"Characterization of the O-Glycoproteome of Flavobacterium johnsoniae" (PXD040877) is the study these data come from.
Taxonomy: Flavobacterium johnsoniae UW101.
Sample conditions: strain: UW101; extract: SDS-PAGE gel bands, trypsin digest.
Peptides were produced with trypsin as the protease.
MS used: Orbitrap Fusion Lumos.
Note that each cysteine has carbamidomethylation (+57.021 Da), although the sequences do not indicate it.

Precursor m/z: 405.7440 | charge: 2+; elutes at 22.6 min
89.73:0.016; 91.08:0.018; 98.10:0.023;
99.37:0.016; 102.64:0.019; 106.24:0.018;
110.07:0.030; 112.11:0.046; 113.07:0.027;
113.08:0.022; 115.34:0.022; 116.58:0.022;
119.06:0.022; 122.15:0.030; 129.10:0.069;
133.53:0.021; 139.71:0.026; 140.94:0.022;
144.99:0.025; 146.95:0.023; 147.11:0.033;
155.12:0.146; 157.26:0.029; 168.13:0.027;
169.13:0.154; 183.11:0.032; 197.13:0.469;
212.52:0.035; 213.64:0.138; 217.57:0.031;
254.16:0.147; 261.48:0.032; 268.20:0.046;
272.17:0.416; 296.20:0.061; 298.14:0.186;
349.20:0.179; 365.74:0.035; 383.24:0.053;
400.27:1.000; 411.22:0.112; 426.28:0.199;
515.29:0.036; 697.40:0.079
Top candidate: no reliable match